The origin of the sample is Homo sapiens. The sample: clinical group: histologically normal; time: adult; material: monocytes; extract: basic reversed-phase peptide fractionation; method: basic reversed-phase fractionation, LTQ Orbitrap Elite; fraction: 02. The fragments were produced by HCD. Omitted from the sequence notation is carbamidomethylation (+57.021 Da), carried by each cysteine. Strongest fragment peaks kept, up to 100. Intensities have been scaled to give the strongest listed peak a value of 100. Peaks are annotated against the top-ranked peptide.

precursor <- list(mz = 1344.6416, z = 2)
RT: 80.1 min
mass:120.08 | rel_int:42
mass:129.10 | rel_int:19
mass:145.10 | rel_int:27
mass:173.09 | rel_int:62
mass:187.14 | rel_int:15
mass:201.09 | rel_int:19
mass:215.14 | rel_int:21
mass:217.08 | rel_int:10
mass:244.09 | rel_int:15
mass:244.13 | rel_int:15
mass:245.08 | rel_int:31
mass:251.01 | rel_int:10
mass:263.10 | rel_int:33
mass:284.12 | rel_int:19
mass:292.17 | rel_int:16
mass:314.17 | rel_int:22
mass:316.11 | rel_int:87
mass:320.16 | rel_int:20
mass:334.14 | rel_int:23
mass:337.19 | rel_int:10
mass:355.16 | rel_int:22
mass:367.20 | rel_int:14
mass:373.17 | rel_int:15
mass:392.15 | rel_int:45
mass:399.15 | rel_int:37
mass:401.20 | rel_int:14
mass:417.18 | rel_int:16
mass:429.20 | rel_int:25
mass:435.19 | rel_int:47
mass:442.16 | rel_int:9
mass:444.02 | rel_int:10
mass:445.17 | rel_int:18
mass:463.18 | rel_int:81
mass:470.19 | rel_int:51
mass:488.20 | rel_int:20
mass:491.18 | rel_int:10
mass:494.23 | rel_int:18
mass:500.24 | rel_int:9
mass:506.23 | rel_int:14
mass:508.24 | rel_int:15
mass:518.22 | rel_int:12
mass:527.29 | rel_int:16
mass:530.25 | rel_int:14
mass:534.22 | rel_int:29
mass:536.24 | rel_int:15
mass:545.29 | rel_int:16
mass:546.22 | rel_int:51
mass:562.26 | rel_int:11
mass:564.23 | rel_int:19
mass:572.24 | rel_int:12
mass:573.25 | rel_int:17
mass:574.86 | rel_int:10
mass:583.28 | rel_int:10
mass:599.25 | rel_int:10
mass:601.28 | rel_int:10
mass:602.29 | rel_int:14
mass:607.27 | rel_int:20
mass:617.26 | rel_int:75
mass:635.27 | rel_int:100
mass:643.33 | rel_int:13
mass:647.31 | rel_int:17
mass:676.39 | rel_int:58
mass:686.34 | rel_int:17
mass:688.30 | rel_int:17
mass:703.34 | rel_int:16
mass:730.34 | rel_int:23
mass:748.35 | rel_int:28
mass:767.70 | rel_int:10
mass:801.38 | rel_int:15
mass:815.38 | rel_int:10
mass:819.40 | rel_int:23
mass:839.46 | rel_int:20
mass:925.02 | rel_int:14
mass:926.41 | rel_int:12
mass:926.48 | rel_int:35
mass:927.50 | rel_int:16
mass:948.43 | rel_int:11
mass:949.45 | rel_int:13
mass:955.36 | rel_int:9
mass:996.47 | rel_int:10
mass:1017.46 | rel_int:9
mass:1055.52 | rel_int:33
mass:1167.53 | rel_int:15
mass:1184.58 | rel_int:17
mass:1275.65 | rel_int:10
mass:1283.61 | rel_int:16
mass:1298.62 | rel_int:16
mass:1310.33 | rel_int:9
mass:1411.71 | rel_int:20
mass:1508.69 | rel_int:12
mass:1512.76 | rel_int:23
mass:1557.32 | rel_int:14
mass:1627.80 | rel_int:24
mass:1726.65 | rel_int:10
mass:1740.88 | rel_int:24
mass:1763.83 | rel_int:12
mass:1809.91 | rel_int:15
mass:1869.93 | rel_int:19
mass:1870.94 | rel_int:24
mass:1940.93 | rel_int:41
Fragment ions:
b6+	635.27
int DEA	316.11
int AFDE	463.18
b6-H2O+	617.26
b2+	173.09
y6+	676.39
b5-H2O+	546.22
b4+	435.19
int FDE	392.15
imm. F	120.08
y17+	1940.93
y8+	926.48
int FD	263.10
y9+	1055.52
int DE	245.08
b7+	748.35
a2+	145.10
int DEAI	429.20
y15+	1740.88
y14+	1627.80
y16+ M+1	1870.94
int AFD	334.14
b8+	819.40
y13+	1512.76
b7-H2O+	730.34
int EAI	314.17
int TL	215.14
a6+	607.27
b3+	320.16
y7+	839.46
y12+	1411.71
b5+	564.23
int EA	201.09
y16+	1869.93
int SYKD	494.23
y10+	1184.58
b4-H2O+	417.18
y11+	1298.62
a3+	292.17
int NE	244.09
int ESYK	508.24
y10-NH3+	1167.53
b8-H2O+	801.38
int KD	244.13
a5+	536.24
int TL-CO	187.14
b9+	948.43
int DT	217.08
Sequence: TAFDEAIAELDTLNEESYKDSTLI
Assignment confidence: near certain
Elemental formula: C117H182N26O46
Bonds covered: 17 of 23
Protein: 14-3-3 protein beta/alpha (YWHAB, P31946)
Residues: 196-219
Protein's organism: Homo sapiens
Measured neutral mass: 2687.269 Da
Stretches of unproven order: T1-A2, K19-I24